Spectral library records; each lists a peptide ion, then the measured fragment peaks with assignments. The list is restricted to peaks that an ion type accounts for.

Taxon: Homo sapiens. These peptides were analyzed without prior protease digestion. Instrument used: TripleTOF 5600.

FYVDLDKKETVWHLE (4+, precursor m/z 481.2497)
120.0830 999 F immonium
283.1520 583 a2+
378.1670 177 internal YVD
398.2060 624 y3+
457.2070 184 y7++
584.2790 780 y4+
592.3180 489 b14+++
592.6450 196 b14+++ iso1
683.3660 305 y5+
747.8870 209 y12-H2O++
756.8890 852 y12++
913.4720 112 y7+
1041.5240 353 y8+
1284.6591 386 y10+
1397.7700 282 y11+
1611.8610 858 y13+
Probability: 0.99

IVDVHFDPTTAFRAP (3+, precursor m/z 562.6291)
110.0700 168 H immonium
120.0810 135 F immonium
185.1640 176 a2+
187.1120 180 y2+
300.1610 93 internal PTT
326.1890 142 y3-NH3+
328.1840 167 b3+
343.2110 170 y3+
400.1620 343 internal HFD
430.7490 149 y8++
451.2340 151 internal VDVH
490.2720 699 y4+
544.3020 204 y5-NH3+
554.2720 158 b10-H2O++
564.3220 221 b5+
662.3650 999 y6+
737.3510 228 y13++
763.4160 173 y7+
826.3950 414 b7+
860.4750 838 y8+
923.4270 184 b8+
975.4980 313 y9+
1006.4970 317 b9-H2O+
1122.5510 397 y10+
Probability: 0.99